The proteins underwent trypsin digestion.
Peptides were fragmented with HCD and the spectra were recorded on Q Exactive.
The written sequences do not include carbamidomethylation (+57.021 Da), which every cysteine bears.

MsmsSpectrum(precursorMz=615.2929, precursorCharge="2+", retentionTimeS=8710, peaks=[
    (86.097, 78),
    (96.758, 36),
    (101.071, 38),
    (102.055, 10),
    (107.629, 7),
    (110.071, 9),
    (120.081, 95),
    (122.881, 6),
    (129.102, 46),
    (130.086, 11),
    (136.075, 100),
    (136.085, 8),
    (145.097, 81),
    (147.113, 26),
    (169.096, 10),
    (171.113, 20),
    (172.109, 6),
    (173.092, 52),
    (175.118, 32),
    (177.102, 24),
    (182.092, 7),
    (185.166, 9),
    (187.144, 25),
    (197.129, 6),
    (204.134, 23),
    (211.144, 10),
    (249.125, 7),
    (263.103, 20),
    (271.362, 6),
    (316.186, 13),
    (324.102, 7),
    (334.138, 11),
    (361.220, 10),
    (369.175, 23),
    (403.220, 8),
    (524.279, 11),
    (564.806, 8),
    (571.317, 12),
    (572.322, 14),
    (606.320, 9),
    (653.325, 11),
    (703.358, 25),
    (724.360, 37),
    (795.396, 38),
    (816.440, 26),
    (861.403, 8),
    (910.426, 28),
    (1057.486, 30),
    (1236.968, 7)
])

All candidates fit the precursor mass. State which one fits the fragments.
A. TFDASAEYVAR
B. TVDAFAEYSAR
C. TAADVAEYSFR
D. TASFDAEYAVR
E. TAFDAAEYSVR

E (TAFDAAEYSVR). Tally of matched b and y ions: 3 for A, 1 for B, 3 for C, 3 for D and 9 for E.

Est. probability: 99%
Peak assignments: imm Y at 136.08, imm F at 120.08, a2 at 145.10, b2 at 173.09, y7 at 795.40, y6 at 724.36, y1 at 175.12, y9 at 1057.49, y8 at 910.43, FD internal at 263.10, y5 at 653.33, AFD internal at 334.14, y4 at 524.28, y3 at 361.22, imm E at 102.06